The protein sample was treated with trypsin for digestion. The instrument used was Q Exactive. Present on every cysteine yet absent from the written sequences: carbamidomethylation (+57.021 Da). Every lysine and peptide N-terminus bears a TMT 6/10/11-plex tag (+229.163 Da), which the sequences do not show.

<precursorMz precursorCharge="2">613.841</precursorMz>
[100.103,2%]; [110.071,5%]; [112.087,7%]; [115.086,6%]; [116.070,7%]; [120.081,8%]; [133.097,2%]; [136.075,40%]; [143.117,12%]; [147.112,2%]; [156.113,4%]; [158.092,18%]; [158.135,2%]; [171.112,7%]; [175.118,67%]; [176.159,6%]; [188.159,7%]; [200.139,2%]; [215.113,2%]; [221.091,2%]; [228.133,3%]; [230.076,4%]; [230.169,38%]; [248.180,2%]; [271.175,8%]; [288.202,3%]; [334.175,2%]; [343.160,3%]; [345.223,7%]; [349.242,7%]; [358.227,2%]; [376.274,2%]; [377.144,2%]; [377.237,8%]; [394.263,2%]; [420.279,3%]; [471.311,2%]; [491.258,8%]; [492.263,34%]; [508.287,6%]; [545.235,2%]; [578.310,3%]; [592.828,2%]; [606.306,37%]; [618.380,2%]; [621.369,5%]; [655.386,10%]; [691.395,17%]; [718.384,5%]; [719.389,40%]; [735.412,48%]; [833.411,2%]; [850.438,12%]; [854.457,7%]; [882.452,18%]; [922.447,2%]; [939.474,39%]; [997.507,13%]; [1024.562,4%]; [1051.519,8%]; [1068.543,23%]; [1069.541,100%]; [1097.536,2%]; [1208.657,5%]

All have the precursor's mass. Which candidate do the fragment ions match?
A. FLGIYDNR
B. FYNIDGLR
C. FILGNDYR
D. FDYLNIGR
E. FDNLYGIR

FDNLYGIR, listed as E. Counting the matched b and y ions gives 3 for A, 7 for B, 3 for C, 7 for D and 13 for E.

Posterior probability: 0.99
Peak annotations: imm R-NH3 112.087; imm F 120.081; imm Y 136.075; int. GI-CO 143.117; y1-NH3 158.092; int. GI 171.112; y1 175.118; int. NL-CO 200.139; int. YG 221.091; int. NL 228.133; int. DN 230.076; tag ion 230.169; y2-NH3 271.175; y2 288.202; int. LYG 334.175; int. DNL 343.160; y3 345.223; a1 349.242; b1 377.237; y4-NH3 491.258; b2 492.263; y4 508.287; a3 578.310; b3 606.306; y5 621.369; a4 691.395; y6-NH3 718.384; b4 719.389; y6 735.412; y7-NH3 833.411; y7 850.438; a5 854.457; b5 882.452; b6-NH3 922.447; b6 939.474